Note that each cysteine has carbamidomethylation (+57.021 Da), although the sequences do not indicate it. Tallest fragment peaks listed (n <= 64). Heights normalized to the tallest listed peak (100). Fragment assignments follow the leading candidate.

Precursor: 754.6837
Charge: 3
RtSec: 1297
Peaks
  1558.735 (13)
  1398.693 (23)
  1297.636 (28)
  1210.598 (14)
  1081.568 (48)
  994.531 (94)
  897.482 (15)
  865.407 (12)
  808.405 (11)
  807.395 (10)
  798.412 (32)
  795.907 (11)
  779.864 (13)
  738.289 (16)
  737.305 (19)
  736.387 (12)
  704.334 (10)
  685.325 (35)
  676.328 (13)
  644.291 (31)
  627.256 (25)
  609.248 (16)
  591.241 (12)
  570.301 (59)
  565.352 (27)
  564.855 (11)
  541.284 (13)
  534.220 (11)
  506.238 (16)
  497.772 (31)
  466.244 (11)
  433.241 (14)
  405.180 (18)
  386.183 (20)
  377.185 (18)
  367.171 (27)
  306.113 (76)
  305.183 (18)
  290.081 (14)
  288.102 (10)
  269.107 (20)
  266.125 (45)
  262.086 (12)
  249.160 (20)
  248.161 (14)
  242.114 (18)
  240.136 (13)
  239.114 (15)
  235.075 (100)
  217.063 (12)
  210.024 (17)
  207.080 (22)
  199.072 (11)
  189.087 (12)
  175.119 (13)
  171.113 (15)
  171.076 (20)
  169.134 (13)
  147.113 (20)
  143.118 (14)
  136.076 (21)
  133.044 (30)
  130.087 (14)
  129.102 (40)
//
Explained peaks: 147.113 y1 | 248.161 y2 | 305.183 y3 | 433.241 y4 | 570.301 y5 | 685.325 y6 | 798.412 y7 | 897.482 y8 | 994.531 y9 | 497.772 y9^2+ | 1081.568 y10 | 541.284 y10^2+ | 1210.598 y11 | 1297.636 y12 | 1398.693 y13 | 1558.735 y14 | 779.864 y14^2+ | 235.075 b2 | 306.113 b3 | 405.180 b4 | 534.220 b5 | 591.241 b6 | 704.334 b7 | 129.102 y1-H2O | 130.087 y1-NH3 | 171.076 b2-CH4SO | 217.063 b2-H2O | 242.114 b3-CH4SO | 288.102 b3-H2O | 207.080 a2 | 377.185 a4 | 143.118 internal-AV-CO | 171.113 internal-AV | 189.087 internal-TS | 262.086 internal-CT | 266.125 internal-HQ | 133.044 Imm-C(cam)
Best candidate: M[+15.9949]SAVEGICTSESPVIDHQGTK
Estimated probability: 99%
Modified residues: oxidation on M1; Chemical formula: C92H152N26O36S2; Mass error: -0.5 ppm; Explained intensity: 69%; Bonds covered: 19 of 20; Source protein: Complement C5 (C5, P01031); Protein's organism: Homo sapiens; Measured neutral mass: 2261.029 Da

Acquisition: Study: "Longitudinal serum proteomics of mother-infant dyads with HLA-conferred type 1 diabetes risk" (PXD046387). Sample source (organism): Homo sapiens. Sample details: material: serum; clinical group: HLA-conferred type 1 diabetes risk; time: time of delivery. The enzyme used for digestion was trypsin. The measurements used Q Exactive HF as the mass spectrometer and HCD for fragmentation.